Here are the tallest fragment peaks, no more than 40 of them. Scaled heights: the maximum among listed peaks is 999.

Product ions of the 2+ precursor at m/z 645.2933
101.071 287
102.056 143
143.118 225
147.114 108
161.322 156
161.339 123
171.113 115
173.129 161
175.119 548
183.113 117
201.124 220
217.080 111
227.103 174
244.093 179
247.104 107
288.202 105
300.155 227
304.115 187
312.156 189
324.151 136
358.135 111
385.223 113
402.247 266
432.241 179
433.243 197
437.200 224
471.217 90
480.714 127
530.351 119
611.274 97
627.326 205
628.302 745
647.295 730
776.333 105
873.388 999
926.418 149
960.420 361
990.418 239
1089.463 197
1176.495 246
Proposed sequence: ISESPEPC(cam)SQR [99%]
PTMs: carbamidomethylation on C8
Molecular formula: C51H84N16O21S
Error: +0.2 ppm
Backbone bonds with an ion: 7 of 10
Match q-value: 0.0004
Order not shown by the fragments: P7-Q10
Peak assignments: 873.388 (y7); 647.295 (y5); 175.119 (y1); 960.420 (y8); 101.071 (imm Q); 1176.495 (y10); 437.200 (y7²⁺); 201.124 (b2); 1089.463 (y9); 312.156 (b3-H2O); 304.115 (internal SES); 227.103 (internal PE); 173.129 (a2); 102.056 (imm E); 324.151 (y5²⁺); 480.714 (y8²⁺); 183.113 (b2-H2O); 217.080 (internal SE); 776.333 (y6)

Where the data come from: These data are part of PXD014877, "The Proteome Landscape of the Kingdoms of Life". Conditions of this sample: organism: Gallus gallus; fraction: high-pH fraction 7. Protein digestion was performed with trypsin. Mass spectrometer Q Exactive, fragmentation HCD.